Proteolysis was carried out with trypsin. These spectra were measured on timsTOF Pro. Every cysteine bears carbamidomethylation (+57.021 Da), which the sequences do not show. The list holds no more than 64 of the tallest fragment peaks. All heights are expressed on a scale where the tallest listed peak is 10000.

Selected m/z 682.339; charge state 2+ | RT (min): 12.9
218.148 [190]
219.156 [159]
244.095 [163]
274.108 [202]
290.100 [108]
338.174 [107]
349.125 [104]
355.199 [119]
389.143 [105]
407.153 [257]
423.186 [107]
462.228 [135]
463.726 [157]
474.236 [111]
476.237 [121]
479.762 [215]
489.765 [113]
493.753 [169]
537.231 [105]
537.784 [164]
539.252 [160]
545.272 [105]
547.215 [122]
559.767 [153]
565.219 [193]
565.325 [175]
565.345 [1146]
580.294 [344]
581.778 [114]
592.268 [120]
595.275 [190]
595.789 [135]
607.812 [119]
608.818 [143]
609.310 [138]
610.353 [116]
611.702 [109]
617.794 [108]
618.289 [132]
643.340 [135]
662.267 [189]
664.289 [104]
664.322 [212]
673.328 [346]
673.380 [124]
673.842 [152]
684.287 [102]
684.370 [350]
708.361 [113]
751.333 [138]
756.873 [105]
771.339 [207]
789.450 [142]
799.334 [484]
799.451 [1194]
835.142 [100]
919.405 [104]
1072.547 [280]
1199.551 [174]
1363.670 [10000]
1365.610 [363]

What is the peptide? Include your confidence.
{"FGSDSAPHPIHAK": "99%"}

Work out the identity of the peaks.
218.15 (y2); 565.35 (y5); 799.45 (y7); 1072.55 (y10); 580.29 (y11 2+); 407.15 (b4); 565.22 (b6); 662.27 (b7); 799.33 (b8); 338.17 (y3-NH3); 389.14 (b4-H2O); 547.22 (b6-H2O); 1199.55 (b12-H2O); 771.34 (a8); 673.33 (prec-H2O 2+); 1363.67 (prec)